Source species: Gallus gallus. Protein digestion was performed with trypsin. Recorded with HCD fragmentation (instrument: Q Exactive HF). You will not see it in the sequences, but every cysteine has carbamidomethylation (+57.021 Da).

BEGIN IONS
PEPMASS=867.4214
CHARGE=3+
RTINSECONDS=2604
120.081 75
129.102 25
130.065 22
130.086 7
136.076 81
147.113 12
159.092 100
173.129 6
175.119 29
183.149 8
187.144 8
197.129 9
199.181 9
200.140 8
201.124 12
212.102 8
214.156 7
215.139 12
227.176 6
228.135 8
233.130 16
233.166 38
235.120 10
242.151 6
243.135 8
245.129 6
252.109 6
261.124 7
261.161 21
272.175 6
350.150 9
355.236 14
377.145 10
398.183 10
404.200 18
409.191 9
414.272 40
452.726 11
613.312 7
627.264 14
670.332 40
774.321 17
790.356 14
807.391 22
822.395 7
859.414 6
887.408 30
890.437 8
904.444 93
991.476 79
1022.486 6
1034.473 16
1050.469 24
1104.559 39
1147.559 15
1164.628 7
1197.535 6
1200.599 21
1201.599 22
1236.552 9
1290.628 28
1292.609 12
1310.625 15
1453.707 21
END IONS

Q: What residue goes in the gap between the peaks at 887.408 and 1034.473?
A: The two peaks differ by 147.065; this matches phenylalanine (F), residue mass 147.068.

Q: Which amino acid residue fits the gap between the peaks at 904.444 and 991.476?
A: The gap amounts to 87.032; the matching residue is serine (S) at residue mass 87.032.

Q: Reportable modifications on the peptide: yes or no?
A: No modification to report.

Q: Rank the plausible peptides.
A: IFPYHNDFIYWLSPHGYQFR - 99%

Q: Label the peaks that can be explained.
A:
- 120.081: F immonium
- 136.076: Y immonium
- 159.092: W immonium
- 173.129: internal LS-CO
- 175.119: y1
- 201.124: internal LS
- 233.130: internal PY-CO
- 233.166: a2
- 235.120: internal PH
- 245.129: internal FP
- 252.109: internal HN
- 261.124: internal PY
- 261.161: b2
- 350.150: internal YW
- 377.145: internal NDF
- 398.183: internal PYH
- 404.200: y6++
- 452.726: y7++
- 613.312: y4
- 670.332: y5
- 774.321: internal PYHNDF
- 807.391: y6
- 859.414: a7
- 887.408: b7
- 904.444: y7
- 991.476: y8
- 1034.473: b8
- 1104.559: y9
- 1147.559: b9
- 1292.609: b10-H2O
- 1310.625: b10
- 1453.707: y11

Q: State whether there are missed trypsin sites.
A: Zero missed sites.

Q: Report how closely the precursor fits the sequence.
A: The m/z calculates to 867.4218, so the error is -0.5 ppm.

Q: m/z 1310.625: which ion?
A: That peak, m/z 1310.625, is b10: the first 10 residues (IFPYHNDFIY), charge 1+.

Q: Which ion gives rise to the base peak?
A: m/z 159.092 is labelled W immonium, which refers to the immonium ion of tryptophan.